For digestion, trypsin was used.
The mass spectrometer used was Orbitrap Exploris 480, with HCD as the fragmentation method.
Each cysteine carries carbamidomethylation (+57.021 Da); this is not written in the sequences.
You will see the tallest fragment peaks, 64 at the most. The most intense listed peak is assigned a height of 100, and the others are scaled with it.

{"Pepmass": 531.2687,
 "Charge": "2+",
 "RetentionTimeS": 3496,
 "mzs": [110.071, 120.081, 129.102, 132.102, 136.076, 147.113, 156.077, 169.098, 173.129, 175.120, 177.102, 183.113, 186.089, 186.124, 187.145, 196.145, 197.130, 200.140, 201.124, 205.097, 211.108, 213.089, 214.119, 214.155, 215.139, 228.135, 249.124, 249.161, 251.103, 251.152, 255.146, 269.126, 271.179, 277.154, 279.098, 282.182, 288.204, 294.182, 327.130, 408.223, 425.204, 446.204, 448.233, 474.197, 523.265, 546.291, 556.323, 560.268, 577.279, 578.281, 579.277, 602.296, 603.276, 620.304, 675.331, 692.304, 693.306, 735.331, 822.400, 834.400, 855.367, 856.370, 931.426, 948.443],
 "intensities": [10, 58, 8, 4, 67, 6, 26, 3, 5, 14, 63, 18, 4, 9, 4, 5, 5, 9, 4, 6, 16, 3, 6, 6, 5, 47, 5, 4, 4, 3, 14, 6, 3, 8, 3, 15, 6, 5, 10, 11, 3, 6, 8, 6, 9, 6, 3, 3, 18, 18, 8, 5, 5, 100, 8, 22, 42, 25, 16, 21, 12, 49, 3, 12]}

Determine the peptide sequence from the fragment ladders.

Neutral precursor mass: 1060.523 Da, from m/z 531.2687 at charge 2+.

Stepping through the y ions from the C-terminus, beginning from water plus a proton (19.018):
y1 147.113: +128.095 = K
y2 294.182: +147.069 = F
y3 408.223: +114.041 = N
y5 620.304: +212.081 = a mass that would fit D + P
y6 735.331: +115.027 = D
y7 834.400: +99.069 = V
y8 948.443: +114.043 = N
The whole peptide (MH+) lies 113.09 above the last y ion, matching L/I

These steps get as far as LNVD<gap 212.081>NFK, leaving the gaps open. L is written for L/I.

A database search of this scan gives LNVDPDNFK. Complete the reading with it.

Gap 212.081 -> PD (212.080)
Calculated mass 1060.519 Da; observed 1060.523 Da.

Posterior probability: 99%
Peak assignments: 620.304 y5, 120.081 imm. F, 228.135 b2, 735.331 y6, 834.400 y7, 211.108 b2-NH3, 948.443 y8, 408.223 y3, 327.130 internal PDN, 200.140 a2, 277.154 y2-NH3, 129.102 y1-H2O, 474.197 internal PDNF, 147.113 y1, 603.276 y5-NH3, 294.182 y2, 602.296 y5-H2O, 425.204 b4-NH3